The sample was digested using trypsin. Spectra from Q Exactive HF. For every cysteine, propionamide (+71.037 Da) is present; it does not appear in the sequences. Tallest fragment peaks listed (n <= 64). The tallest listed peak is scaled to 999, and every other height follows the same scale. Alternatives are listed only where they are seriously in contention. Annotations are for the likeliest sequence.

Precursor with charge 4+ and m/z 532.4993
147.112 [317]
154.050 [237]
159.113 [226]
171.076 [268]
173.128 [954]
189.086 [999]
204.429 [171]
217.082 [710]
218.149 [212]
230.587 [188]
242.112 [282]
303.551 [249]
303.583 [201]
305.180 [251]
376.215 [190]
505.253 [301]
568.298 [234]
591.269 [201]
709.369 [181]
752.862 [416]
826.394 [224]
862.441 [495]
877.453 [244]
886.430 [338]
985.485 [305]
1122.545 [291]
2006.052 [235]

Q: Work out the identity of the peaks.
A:
  147.112 y1+
  218.149 y2+
  305.180 y3+
  376.215 y4+
  505.253 y5+
  886.430 y8+
  985.485 y9+
  1122.545 y10+
  752.862 y14++
  826.394 y15++
  217.082 b2+
  189.086 a2+

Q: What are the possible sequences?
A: SEASTFSASHHVAYFEASAK
Confidence in the match: near certain, 99%

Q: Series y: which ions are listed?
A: y1, y2, y3, y4, y5, y8, y9, y10, y14 and y15.